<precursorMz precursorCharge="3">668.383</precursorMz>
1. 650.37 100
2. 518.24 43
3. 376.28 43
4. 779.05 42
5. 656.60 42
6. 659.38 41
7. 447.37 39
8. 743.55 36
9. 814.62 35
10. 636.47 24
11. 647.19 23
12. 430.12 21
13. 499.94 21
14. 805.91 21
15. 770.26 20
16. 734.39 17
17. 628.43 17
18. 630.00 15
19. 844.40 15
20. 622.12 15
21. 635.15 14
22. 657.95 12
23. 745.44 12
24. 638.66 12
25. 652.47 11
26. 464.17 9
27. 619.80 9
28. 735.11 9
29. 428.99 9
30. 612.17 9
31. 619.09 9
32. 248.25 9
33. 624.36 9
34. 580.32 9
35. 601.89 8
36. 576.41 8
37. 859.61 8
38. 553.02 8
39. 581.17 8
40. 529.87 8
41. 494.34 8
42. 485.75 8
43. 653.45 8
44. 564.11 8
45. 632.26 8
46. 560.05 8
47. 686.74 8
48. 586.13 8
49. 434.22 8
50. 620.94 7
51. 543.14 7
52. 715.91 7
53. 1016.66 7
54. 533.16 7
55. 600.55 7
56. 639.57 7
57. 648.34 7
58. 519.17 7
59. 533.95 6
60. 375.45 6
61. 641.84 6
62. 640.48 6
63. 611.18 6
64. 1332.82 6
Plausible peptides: {"[+229.1629]-ANGTSALTAQNGK[+42.0106]AAK[+229.1629]": "secure"}
Molecular formula: C79[13C]8H149N23[15N]2O28
Theoretical neutral mass: 2002.1213 Da
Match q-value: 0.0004
Residues the ladder does not order: A1-T4, S5-L7, G12-K13
Labelled peaks:
m/z 376.28: y1
m/z 447.37: y2
m/z 518.24: y3
m/z 745.44: y5
m/z 859.61: y6
m/z 494.34: y7++
m/z 529.87: y8++
m/z 580.32: y9++
m/z 715.91: y12++
m/z 844.40: b7
m/z 1016.66: b9
m/z 630.00: b11++
m/z 743.55: b13++
m/z 779.05: b14++
m/z 814.62: b15++
m/z 499.94: b9-H2O++
m/z 734.39: b13-H2O++
m/z 632.26: a5
m/z 805.91: b15-NH3++ or b15-H2O++
m/z 519.17: y3 M+1

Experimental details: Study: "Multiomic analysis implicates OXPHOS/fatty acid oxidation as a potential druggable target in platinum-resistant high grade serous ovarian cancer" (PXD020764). The sample originates from Homo sapiens. Cell lysates digested, acetyl-lysine peptides enriched with an antibody, TMT-10plex labelled with a pooled bridge channel, analysed by LC-MS/MS on an Orbitrap Fusion. Sample conditions: material: cells; health: high grade serous ovarian cancer; extract: acetyl-lysine peptide enrichment (acetylome); multiplexed conditions: cell line pairs (platinum-sensitive and resistant), carboplatin 8 h, 24 h or vehicle, plus bridge channel. The digesting enzyme was trypsin. For these measurements the instrument was Orbitrap Fusion and fragmentation was done by CID. Fragment m/z values are accurate only to about 0.5.